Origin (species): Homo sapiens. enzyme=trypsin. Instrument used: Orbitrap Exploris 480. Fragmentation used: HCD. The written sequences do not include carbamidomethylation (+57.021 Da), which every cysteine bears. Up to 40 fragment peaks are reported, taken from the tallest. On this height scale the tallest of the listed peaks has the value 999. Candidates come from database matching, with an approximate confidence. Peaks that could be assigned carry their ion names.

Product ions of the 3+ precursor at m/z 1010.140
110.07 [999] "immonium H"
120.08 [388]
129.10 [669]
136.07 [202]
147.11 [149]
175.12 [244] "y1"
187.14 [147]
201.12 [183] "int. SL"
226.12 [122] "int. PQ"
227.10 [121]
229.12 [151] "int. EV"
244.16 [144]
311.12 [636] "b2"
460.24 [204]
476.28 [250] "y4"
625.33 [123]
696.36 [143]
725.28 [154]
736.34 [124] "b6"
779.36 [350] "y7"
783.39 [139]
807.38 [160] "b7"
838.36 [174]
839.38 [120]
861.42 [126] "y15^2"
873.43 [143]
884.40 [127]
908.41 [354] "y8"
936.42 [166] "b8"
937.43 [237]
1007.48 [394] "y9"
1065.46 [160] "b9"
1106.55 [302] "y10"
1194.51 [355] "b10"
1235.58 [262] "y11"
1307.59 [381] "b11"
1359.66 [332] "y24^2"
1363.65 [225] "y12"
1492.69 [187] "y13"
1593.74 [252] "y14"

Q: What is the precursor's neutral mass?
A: Result 3027.398 Da; calc: (m/z − 1.00728) × 3.

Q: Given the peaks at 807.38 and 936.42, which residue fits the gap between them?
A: Gap 129.04: glutamate (E), residue mass 129.04.

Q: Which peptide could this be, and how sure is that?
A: (ac)-MHPQSLAEEEIKTEQEVVEGMDISTR
P(correct): 0.99

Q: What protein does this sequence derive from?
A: Isoform 5 of MYND-type zinc finger-containing chromatin reader ZMYND8 (ZMYND8, Q9ULU4-5), residues 1 to 26 (other genes whose proteins hold it: 1).

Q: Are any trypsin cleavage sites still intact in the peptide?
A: Uncut after K12; total 1.

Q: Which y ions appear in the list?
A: y1, y4, y7, y8, y9, y10, y11, y12, y13, y14, y15 and y24.

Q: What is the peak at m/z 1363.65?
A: The annotation at m/z 1363.65 is y12, which stands for the last 12 residues (QEVVEGMDISTR), charge 1+.